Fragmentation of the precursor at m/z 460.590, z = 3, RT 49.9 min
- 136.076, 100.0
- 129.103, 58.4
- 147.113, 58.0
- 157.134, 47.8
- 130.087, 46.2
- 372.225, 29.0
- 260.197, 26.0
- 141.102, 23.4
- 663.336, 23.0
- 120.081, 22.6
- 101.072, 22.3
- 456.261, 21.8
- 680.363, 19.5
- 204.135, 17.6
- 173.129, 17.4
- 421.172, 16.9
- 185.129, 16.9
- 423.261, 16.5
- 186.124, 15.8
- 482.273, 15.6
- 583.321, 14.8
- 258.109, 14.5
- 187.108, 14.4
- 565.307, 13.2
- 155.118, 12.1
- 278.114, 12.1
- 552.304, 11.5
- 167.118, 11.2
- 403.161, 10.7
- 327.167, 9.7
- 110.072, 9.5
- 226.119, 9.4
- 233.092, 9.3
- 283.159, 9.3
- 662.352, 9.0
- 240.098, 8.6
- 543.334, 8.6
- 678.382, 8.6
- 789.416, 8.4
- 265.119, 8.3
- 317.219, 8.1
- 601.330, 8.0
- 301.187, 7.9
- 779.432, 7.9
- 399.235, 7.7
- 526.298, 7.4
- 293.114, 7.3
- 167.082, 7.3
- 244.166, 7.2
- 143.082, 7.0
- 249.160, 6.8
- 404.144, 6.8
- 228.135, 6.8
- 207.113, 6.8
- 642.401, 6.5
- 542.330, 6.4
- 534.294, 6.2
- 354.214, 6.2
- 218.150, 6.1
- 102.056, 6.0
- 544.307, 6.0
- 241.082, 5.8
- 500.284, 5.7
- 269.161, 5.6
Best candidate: (cam)-KAAATTVQEYLK [75%]; or K(cam)AAATTVQEYLK [15%]
Protein: Villin-1 (Vil1, Q62468)
Position in protein: 672-683
Organism: Mus musculus
Peak assignments (first sequence): immonium Y 136.076; y1-H2O 129.103; y1 147.113; y1-NH3 130.087; y2 260.197; y5-NH3 663.336; immonium Q 101.072; y5 680.363; internal QEY 421.172; y3 423.261; b1 186.124; b5-H2O 482.273; b6-H2O 583.321; y4 552.304; internal QEY-H2O 403.161; y5-H2O 662.352; b6 601.330; y6 779.432; b4 399.235; y4-H2O 534.294; immonium E 102.056; b5 500.284

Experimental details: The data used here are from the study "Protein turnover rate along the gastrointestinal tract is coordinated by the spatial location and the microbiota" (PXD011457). Organism: Mus musculus. Conditions of this sample: fraction: SAX fraction pH 11. Digested with trypsin. The technique used to fragment the peptides was HCD.